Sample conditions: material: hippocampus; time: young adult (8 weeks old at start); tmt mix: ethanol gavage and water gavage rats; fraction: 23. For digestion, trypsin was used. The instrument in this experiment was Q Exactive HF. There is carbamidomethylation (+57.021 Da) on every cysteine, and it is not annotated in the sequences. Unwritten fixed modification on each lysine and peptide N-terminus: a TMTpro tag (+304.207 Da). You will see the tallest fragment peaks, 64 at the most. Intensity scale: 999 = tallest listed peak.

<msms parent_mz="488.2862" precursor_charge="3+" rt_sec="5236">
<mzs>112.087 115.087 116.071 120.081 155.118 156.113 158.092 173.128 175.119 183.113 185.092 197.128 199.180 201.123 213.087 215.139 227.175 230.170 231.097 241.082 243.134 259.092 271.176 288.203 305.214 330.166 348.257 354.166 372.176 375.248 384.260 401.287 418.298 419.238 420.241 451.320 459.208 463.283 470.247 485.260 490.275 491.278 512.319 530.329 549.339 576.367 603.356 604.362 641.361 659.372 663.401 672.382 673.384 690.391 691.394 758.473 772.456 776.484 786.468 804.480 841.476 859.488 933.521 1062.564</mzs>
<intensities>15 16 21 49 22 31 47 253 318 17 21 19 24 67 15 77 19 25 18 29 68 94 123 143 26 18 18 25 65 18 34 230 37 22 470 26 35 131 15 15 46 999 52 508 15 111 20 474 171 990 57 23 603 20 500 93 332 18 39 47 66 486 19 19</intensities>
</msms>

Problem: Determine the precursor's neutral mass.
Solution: Computed: 1461.837 Da. Method: (m/z − 1.00728) × 3.

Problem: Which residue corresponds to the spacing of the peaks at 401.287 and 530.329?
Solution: Taking the difference yields 129.042, in agreement with glutamate (E), residue mass 129.043.

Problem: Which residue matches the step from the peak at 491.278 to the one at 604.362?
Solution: The step is 113.084; leucine or isoleucine (L/I) has residue mass 113.084 and matches it.

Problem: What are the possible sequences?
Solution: DALSLEEILR 99%

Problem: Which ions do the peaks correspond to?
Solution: {"112.09": "immonium R-NH3", "158.09": "y1-NH3", "173.13": "LS-CO internal", "175.12": "y1", "183.11": "LS-H2O internal", "199.18": "IL-CO internal", "201.12": "LS internal", "215.14": "LE-CO internal", "227.18": "IL internal", "231.10": "EE-CO internal", "241.08": "EE-H2O internal", "243.13": "LE internal", "259.09": "EE internal", "271.18": "y2-NH3", "288.20": "y2", "305.21": "intact tag", "330.17": "SLE internal", "354.17": "LEE-H2O internal", "372.18": "LEE internal", "384.26": "y3-NH3", "401.29": "y3", "420.24": "b1", "459.21": "SLEE internal", "463.28": "a2", "485.26": "LEEI internal", "491.28": "b2", "512.32": "y4-H2O", "530.33": "y4", "576.37": "a3", "604.36": "b3", "641.36": "y5-H2O", "659.37": "y5", "663.40": "a4", "673.38": "b4-H2O", "691.39": "b4", "772.46": "y6", "776.48": "a5", "786.47": "b5-H2O", "804.48": "b5", "841.48": "y7-H2O", "859.49": "y7", "933.52": "b6", "1062.56": "b7"}